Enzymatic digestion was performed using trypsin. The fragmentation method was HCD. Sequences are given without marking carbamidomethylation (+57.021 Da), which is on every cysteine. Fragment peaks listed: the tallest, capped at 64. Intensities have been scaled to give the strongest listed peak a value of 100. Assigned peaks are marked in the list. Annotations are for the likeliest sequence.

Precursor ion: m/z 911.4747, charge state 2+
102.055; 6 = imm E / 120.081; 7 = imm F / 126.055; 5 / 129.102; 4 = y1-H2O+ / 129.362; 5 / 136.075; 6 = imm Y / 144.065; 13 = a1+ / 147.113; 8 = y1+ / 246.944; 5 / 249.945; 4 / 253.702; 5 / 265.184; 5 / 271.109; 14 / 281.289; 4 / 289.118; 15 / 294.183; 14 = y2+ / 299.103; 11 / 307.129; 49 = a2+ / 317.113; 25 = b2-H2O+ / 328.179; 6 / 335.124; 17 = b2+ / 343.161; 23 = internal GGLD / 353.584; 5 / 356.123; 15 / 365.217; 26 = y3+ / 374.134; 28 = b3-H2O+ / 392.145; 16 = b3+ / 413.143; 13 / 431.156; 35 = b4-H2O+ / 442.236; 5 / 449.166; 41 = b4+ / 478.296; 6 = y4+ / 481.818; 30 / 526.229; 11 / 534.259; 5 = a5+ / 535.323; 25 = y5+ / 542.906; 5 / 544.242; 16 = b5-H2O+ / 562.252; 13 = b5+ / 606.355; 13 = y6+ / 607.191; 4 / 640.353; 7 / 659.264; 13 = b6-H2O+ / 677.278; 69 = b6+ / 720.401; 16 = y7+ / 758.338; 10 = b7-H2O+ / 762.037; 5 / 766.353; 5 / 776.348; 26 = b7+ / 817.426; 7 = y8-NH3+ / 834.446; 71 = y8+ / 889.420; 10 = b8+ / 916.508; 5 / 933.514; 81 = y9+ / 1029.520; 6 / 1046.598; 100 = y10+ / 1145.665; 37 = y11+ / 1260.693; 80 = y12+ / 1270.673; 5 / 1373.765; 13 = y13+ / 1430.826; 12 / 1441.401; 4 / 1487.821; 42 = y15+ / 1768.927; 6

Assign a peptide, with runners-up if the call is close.
[Acetyl]-EYGGLDVLVNNAGIAFK
Chance of being right: 0.99

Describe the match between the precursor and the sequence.
The calculated m/z is 911.4727, so the error is +2.2 ppm.

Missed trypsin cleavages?
No missed sites.